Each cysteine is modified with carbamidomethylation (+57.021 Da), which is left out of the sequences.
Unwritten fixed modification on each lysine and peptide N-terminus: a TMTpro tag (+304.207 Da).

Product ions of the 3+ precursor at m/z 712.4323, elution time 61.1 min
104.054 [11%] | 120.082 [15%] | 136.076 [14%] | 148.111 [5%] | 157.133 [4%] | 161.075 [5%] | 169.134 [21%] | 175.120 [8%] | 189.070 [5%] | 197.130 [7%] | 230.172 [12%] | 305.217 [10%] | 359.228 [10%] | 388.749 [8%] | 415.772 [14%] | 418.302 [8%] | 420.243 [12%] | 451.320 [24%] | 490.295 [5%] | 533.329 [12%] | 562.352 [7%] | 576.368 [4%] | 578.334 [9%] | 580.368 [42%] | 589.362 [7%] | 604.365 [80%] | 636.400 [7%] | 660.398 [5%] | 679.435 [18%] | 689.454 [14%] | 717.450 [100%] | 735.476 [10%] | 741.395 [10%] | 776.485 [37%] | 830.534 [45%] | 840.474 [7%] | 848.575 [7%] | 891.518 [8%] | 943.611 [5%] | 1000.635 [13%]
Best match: DLAILLGMLDPVEK (very strong)
Mods: only the fixed ones; Chemical formula: C85[13C]14H169N17[15N]4O27S; Error: +8.5 ppm; Bonds covered: 12 of 13; From protein: Peroxiredoxin-6 (Prdx6, O08709); Taxon: Mus musculus; Measured neutral mass: 2134.275 Da
Interpreted peaks:
| m/z | ion |
|---|---|
| 717.450 | b4+ |
| 604.365 | b3+ |
| 830.534 | b5+ |
| 580.368 | y2+ |
| 776.485 | y4+ |
| 451.320 | y1+ |
| 169.134 | internal PV-CO |
| 679.435 | y3+ |
| 689.454 | a4+ |
| 1000.635 | b7+ |
| 533.329 | b2+ |
| 420.243 | b1+ |
| 104.054 | imm. M |
| 305.217 | cleaved tag |
| 891.518 | y5+ |
| 388.749 | y4++ |
| 562.352 | y2-H2O+ |
| 197.130 | internal PV |
| 943.611 | b6+ |
| 161.075 | internal GM-CO |
| 189.070 | internal GM |
| 576.368 | a3+ |

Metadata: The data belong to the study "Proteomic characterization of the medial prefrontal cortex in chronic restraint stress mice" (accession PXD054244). The sample is from Mus musculus. Experimental condition: material: medial prefrontal cortex. Proteins were proteolysed with trypsin. Which instrument? Orbitrap Fusion Lumos.